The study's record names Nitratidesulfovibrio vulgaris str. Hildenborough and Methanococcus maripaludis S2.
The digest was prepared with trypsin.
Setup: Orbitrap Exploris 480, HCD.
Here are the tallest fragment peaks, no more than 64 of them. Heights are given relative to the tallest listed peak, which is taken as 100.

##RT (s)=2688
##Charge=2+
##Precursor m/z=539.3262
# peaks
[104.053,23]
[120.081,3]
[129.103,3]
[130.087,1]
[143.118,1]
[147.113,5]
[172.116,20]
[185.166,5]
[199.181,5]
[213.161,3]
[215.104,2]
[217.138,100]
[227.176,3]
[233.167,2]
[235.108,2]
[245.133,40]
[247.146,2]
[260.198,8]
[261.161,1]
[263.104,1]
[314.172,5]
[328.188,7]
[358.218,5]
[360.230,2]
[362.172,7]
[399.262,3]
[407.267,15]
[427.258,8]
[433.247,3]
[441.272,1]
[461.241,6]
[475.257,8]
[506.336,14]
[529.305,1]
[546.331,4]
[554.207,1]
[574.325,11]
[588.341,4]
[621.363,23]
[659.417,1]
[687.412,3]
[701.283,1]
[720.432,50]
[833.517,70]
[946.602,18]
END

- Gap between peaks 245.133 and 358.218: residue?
  Difference 113.085, in line with leucine or isoleucine (L/I) (residue mass 113.084).

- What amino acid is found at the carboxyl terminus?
  Residue: lysine (K).

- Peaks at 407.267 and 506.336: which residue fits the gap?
  The gap comes to 99.069. The residue that fits is valine (V), residue mass 99.068.

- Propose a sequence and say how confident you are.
  1. MLIVDVFLK (prob. 99%)

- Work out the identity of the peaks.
  imm M at 104.053 | imm F at 120.081 | y1-H2O at 129.103 | y1-NH3 at 130.087 | y1 at 147.113 | int. IV-CO at 185.166 | int. LI-CO at 199.181 | int. IV at 213.161 | int. VD at 215.104 | a2 at 217.138 | int. LI at 227.176 | int. FL-CO at 233.167 | b2 at 245.133 | int. VF at 247.146 | y2 at 260.198 | int. FL at 261.161 | int. VDV at 314.172 | int. IVD at 328.188 | b3 at 358.218 | int. VFL at 360.230 | int. DVF at 362.172 | y3 at 407.267 | int. IVDV at 427.258 | int. LIVD at 441.272 | int. VDVF at 461.241 | int. DVFL at 475.257 | y4 at 506.336 | y5 at 621.363 | y6 at 720.432 | y7 at 833.517 | y8 at 946.602

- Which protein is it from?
  Ferric uptake regulation protein (DVU_0942, Q72DI7, Nitratidesulfovibrio vulgaris), residues 24 to 32.

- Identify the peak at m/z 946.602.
  m/z 946.602 is labelled y8, which refers to the last 8 residues (LIVDVFLK), charge 1+.

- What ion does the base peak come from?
  It is a2 at m/z 217.138: the first 2 residues (ML), charge 1+, minus CO.

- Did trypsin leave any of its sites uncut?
  No site was missed.